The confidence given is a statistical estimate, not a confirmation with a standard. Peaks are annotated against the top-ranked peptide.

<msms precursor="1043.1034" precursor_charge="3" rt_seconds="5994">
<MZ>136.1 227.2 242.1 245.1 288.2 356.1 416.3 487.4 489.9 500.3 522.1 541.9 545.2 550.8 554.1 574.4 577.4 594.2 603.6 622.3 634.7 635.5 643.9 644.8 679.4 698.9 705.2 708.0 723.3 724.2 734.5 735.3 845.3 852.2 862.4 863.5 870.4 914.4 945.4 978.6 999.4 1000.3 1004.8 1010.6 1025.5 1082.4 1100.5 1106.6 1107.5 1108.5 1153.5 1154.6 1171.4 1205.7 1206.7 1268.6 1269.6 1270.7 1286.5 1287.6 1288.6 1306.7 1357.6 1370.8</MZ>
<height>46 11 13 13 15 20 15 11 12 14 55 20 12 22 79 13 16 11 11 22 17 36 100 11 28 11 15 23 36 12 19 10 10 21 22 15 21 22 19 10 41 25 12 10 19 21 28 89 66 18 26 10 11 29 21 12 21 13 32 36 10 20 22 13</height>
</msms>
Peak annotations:
416.3	y3
487.4	y4
574.4	y5
734.5	y6
862.4	y7
1106.6	y9
554.1	y9(2+)
1269.6	y10
1370.8	y11
227.2	b2-H3PO4
356.1	b3-H3PO4
622.3	b5-H3PO4
723.3	b6-H3PO4
999.4	b8-H3PO4
500.3	b8-H3PO4(2+)
1100.5	b9-H3PO4
550.8	b9-H3PO4(2+)
1171.4	b10-H3PO4
1286.5	b11-H3PO4
1357.6	b12-H3PO4
679.4	b12-H3PO4(2+)
708.0	b13-H3PO4(2+)
1268.6	b22-H2O(2+)
635.5	b10(2+) or y10(2+)
643.9	b11-H3PO4(2+) or y18(3+)
870.4	b7-H3PO4 or b16-H2O(2+)
1010.6	parent-H3PO4(3+)
136.1	Imm-Y
724.2	b6-H3PO4 iso1
735.3	y6 iso1
863.5	y7 iso1
1000.3	b8-H3PO4 iso1
1107.5	y9 iso1
1270.7	y10 iso1
What it could be:
#1 [+42.0106]-S[+79.9663]DEEHTFETADAGSSATYPM[+15.9949]QC[+57.0215]SALRK: low
#2 [+42.0106]-SDEEHT[+79.9663]FETADAGSSATYPM[+15.9949]QC[+57.0215]SALRK: low
#3 [+42.0106]-SDEEHTFET[+79.9663]ADAGSSATYPM[+15.9949]QC[+57.0215]SALRK: very low
The doubt is over which residue is modified.
Organism: Saccharomyces cerevisiae; Observed mass: 3126.288 Da

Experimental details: Sampled organism(s): Saccharomyces cerevisiae. The digestion used trypsin. Data were collected on Orbitrap Fusion Lumos. Fragments were measured at unit resolution, so match them within 0.5 m/z.